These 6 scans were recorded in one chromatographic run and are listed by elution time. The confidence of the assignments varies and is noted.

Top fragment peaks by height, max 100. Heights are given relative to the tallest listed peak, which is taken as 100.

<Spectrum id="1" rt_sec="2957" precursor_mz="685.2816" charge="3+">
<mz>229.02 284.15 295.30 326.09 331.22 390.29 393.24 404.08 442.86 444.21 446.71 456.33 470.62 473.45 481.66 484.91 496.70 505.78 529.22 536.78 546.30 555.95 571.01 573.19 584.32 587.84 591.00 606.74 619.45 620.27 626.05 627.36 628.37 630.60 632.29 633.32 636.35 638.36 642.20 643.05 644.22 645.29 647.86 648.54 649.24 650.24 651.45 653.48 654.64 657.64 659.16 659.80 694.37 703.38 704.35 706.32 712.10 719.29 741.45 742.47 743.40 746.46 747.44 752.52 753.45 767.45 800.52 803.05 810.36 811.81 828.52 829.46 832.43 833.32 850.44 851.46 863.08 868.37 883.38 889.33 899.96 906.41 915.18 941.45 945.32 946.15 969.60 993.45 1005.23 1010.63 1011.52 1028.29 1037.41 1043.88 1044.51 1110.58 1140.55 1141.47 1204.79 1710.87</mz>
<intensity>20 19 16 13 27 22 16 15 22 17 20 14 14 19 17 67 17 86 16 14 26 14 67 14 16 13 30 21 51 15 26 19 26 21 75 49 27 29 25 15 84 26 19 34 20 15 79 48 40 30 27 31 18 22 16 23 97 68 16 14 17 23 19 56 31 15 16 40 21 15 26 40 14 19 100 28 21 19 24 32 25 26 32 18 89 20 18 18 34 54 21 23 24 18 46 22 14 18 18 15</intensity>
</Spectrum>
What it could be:
* C[Pyro-carbamidomethyl]C[Carbamidomethyl]KAESPEVC[Carbamidomethyl]FNEESPK | likely, 70%
* another sequence or form | long shot, 30%
Precursor neutral mass: 2052.823 Da
Assignments:
| m/z | ion |
|---|---|
| 850.44 | y7 |
| 712.10 | y12++ |
| 945.32 | b8 |
| 505.78 | y8++ |
| 632.29 | b5 |
| 719.29 | b6 |
| 1044.51 | b9 |
| 851.46 | y7 M+1 |
| 331.22 | y3 |
| 703.38 | y6 |
| 946.15 | b8 M+1 |
| 473.45 | b8++ |
| 993.45 | y8-NH3 |
| 295.30 | y5++ |
| 811.81 | y14++ |
| 832.43 | y7-H2O |

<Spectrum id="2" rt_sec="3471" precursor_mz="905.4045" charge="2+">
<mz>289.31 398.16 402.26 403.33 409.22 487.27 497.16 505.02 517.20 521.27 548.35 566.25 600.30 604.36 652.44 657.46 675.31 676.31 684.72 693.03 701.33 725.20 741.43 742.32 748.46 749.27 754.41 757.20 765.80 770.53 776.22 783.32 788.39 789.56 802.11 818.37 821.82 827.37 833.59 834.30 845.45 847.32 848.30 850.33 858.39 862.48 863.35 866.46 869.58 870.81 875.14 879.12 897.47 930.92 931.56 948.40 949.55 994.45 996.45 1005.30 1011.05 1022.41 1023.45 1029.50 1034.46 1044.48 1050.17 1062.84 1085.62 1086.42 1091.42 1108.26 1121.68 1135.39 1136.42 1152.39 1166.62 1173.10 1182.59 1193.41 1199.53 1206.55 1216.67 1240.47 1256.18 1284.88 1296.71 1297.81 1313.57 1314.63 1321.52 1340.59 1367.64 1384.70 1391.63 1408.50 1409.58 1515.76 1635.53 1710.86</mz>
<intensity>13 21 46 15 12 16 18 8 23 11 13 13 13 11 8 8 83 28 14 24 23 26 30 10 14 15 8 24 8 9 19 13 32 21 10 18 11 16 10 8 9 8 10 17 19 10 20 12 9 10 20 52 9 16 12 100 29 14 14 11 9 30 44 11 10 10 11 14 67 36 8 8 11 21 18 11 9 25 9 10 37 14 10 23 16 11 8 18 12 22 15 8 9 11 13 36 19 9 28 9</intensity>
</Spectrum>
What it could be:
* [Formyl]-SFYANNHC[Carbamidomethyl]IGTDLNR | very likely, 85%
* another sequence or form | long shot, 15%
Mods: formylation on the N-terminus and carbamidomethylation on C8 | Theoretical neutral mass: 1808.7900 Da | Matched intensity: 43% | Cleavages seen: 9 of 14 | Precursor neutral mass: 1808.794 Da | Residues the ladder does not order: S1-Y3, G10-T11, L13-R15
Assignments:
| m/z | ion |
|---|---|
| 948.40 | y8 |
| 675.31 | y6 |
| 1085.62 | y9 |
| 402.26 | y3 |
| 1199.53 | y10 |
| 1408.50 | b12 |
| 1086.42 | y9 M+1 |
| 788.39 | y7 |
| 1022.41 | b8 |
| 949.55 | y8 M+1 |
| 676.31 | y6 M+1 |
| 725.20 | b6 |
| 693.03 | y12++ |
| 517.20 | y4 |
| 398.16 | a3 |
| 1135.39 | b9 |
| 1409.58 | b12 M+1 |
| 497.16 | b4 |
| 1136.42 | b9 M+1 |
| 403.33 | y3 M+1 |
| 600.30 | y5-H2O or y10++ |
| 1313.57 | y11 |
| 1384.70 | y12 |
| 1005.30 | b8-NH3 |
| 834.30 | a7 |
| 657.46 | y11++ |
| 1296.71 | y11-NH3 |

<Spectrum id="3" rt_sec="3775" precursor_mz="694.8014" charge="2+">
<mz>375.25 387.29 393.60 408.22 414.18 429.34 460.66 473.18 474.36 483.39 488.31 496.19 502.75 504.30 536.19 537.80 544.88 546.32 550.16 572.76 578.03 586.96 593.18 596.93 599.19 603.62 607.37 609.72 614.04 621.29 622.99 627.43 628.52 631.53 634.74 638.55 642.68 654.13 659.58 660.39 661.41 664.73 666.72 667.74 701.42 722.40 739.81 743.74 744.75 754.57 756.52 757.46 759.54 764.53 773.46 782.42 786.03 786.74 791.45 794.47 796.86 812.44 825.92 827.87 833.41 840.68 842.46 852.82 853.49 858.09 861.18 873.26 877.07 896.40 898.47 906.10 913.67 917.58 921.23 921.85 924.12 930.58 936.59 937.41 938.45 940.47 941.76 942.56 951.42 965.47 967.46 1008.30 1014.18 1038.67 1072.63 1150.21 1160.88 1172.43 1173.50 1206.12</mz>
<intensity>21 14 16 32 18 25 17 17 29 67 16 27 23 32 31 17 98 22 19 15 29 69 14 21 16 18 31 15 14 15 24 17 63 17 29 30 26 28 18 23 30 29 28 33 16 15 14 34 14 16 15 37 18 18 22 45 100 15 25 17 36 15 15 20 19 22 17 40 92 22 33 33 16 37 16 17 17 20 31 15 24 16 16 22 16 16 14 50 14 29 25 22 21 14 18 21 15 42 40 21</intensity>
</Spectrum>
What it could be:
* [Formyl]-SEYQADYESLR | long shot, 35%
* another sequence or form | likely, 65%
Precursor neutral mass: 1387.588 Da
Assignments:
| m/z | ion |
|---|---|
| 853.49 | y7 |
| 782.42 | y6 |
| 504.30 | y4 |
| 408.22 | b3 |
| 536.19 | b4 |
| 607.37 | b5 |
| 375.25 | y3 |
| 722.40 | b6 |

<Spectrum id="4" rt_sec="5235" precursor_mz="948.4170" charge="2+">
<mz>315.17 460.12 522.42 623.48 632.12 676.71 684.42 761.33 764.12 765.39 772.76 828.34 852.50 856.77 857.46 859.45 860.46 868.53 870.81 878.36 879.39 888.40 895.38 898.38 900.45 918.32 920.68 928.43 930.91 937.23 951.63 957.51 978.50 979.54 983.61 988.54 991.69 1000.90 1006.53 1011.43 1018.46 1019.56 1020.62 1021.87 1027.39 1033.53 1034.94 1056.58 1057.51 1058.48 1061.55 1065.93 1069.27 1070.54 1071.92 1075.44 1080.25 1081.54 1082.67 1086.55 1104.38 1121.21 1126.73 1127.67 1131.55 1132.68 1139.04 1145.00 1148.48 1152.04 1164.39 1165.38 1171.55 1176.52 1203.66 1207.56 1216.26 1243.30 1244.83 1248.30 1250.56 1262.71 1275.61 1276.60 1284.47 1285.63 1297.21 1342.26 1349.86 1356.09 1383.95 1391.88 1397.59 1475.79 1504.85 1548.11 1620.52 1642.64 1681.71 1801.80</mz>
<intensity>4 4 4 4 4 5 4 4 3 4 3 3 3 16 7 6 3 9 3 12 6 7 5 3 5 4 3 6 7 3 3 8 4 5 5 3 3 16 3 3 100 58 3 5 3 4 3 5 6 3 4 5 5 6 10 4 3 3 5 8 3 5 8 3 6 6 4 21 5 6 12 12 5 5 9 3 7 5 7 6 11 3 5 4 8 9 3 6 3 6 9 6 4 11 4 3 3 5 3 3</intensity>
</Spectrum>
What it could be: no reliable match
Precursor neutral mass: 1894.819 Da

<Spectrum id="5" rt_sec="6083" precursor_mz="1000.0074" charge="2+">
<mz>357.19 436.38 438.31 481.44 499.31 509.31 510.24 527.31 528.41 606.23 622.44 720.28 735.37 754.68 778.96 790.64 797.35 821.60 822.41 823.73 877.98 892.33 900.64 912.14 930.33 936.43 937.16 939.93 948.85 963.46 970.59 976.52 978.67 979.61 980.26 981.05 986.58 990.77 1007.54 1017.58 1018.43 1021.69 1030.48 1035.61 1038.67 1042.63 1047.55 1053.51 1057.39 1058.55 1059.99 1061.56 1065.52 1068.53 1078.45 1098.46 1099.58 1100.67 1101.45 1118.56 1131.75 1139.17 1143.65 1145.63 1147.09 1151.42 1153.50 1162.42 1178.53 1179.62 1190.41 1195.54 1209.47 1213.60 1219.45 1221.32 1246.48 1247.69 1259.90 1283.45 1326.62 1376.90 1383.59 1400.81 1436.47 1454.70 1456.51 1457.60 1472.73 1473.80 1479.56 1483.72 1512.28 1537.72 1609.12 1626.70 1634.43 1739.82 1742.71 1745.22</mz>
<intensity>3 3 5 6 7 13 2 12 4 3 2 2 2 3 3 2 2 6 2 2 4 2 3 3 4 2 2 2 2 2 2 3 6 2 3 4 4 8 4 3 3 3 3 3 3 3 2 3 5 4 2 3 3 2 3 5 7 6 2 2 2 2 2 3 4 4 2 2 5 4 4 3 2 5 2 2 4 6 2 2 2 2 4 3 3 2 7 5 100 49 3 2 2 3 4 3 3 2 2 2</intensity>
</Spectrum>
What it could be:
* [Formyl]-KEAGIPEFYDYDVALIK | likely, 80%
* another sequence or form | long shot, 20%
Precursor neutral mass: 1998.000 Da
Assignments:
| m/z | ion |
|---|---|
| 1472.73 | y12 |
| 1473.80 | y12 M+1 |
| 509.31 | b5-H2O |
| 527.31 | b5 |
| 1099.58 | y9 |
| 499.31 | a5 |
| 1100.67 | y9 M+1 |
| 821.60 | y7 |
| 1178.53 | b10 |
| 528.41 | b5 M+1 |
| 1179.62 | b10 M+1 |
| 1626.70 | b14 |
| 1537.72 | b13-H2O |
| 357.19 | b3 |
| 606.23 | b6-H2O |
| 735.37 | b7-H2O |
| 1739.82 | b15 |
| 822.41 | y7 M+1 |
| 1454.70 | y12-H2O |

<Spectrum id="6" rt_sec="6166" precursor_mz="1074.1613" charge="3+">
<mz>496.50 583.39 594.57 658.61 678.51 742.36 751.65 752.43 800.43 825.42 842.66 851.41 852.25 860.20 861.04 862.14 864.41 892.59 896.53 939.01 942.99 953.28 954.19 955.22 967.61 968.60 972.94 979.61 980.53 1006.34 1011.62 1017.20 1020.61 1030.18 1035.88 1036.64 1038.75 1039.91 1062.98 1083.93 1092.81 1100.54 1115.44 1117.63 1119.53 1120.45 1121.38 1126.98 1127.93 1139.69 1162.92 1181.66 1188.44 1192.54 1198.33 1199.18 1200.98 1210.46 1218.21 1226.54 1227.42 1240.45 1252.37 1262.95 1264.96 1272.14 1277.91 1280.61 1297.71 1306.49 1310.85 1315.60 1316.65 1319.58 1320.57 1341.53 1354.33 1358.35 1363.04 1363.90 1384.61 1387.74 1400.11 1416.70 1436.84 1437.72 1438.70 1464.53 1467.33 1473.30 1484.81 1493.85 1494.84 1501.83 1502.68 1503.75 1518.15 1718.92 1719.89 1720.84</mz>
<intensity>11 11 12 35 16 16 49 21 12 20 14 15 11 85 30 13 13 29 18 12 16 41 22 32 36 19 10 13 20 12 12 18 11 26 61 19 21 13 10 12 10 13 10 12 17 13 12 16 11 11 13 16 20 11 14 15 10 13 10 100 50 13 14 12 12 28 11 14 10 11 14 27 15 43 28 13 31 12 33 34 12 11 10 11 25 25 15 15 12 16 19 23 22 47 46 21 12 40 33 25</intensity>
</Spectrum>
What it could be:
* DGWHSWPIAHQ[Deamidated]WPQGPSAVDAAFSWEEK | toss-up, 60%
* DGWHSWPIAHQWPQ[Deamidated]GPSAVDAAFSWEEK | long shot, 5%
* another sequence or form | long shot, 35%
Precursor neutral mass: 3219.462 Da
Assignments, assuming the first:
| m/z | ion |
|---|---|
| 1226.54 | y22++ |
| 860.20 | y16++ |
| 1035.88 | y27+++ |
| 1319.58 | y23++ |
| 953.28 | y17++ |
| 1718.92 | y16 |
| 967.61 | y8 |
| 1719.89 | y16 M+1 |
| 1363.04 | y24++ |
| 955.22 | y25+++ |
| 1272.14 | b23++ |
| 1436.84 | y13 |
| 1437.72 | y13 M+1 |
| 1493.85 | y14 |
| 1494.84 | y14 M+1 |
| 825.42 | y6 |
| 1484.81 | b12-H2O |
| 968.60 | y8 M+1 |
| 896.53 | y7 |
| 678.51 | y5 |
| 1473.30 | b26++ |
| 1181.66 | y10 |
| 864.41 | b14++ |
| 979.61 | b8 |
| 800.43 | b13++ |
| 594.57 | b10++ |
| 1020.61 | b18++ |
| 496.50 | b4 |
| 583.39 | b5 |

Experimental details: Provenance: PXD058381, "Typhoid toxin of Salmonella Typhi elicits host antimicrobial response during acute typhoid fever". Derived from Homo sapiens. Sample conditions: material: blood plasma, immunodepleted of 14 abundant proteins. Proteolytic enzyme: trypsin. MS2 spectra: CID, acquired on LTQ Orbitrap Elite. Low-resolution MS/MS; allow 0.5 m/z on fragment masses.